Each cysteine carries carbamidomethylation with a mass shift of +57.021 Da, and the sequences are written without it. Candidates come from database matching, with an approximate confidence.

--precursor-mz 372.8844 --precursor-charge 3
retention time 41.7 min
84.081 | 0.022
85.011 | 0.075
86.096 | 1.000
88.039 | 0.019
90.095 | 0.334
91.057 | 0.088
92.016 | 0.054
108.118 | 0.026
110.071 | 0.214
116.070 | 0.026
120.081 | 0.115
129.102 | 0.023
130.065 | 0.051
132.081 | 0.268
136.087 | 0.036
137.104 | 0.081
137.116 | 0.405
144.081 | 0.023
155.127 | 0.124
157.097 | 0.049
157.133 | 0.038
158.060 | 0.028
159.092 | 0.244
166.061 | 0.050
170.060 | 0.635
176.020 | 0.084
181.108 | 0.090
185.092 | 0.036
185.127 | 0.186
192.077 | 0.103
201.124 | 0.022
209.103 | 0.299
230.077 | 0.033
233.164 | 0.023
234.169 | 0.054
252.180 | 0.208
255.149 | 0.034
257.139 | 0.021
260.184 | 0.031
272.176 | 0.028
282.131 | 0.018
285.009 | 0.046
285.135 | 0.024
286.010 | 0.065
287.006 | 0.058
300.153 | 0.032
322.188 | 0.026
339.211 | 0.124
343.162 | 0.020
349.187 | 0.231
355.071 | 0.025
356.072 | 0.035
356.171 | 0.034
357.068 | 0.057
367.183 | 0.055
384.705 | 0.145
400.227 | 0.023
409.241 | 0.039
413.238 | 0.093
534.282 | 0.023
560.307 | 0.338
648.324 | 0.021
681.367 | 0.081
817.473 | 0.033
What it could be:
1) WIK(+8)DNISPK(+8) (0.85)
2) something unlisted (0.15)
PTMs: a heavy SILAC label on K3 and a heavy SILAC label on K9 | Elemental formula: C39[13C]12H81N9[15N]4O14 | Monoisotopic mass: 1115.6310 Da | Precursor mass error: +0.3 ppm | Intensity explained: 35% | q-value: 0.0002 | Protein's organism: Homo sapiens | Order not fixed by the main ion series: W1-I2, D4-I6
Peak identities:
| m/z | ion |
|---|---|
| 155.127 | y1+ |
| 252.180 | y2+ |
| 339.211 | y3+ |
| 681.367 | y6+ |
| 817.473 | y7+ |
| 409.241 | y7++ |
| 137.116 | y1-H2O+ |
| 234.169 | y2-H2O+ |
| 322.188 | y3-NH3+ |
| 534.282 | b4-NH3+ |
| 648.324 | b5-NH3+ |
| 272.176 | a2+ |
| 343.162 | int. DNI |
| 86.096 | immonium L/I |
| 88.039 | immonium D |
| 159.092 | immonium W |

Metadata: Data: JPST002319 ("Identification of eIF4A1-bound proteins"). The sample was obtained from Homo sapiens. The sample: strain: HEK293; material: cells; extract: streptavidin pulldown; silac mix: light naive cells vs heavy SBP-tagged eIF4A1-expressing cells. For digestion, trypsin was used. Tandem mass spectra were obtained on Q Exactive.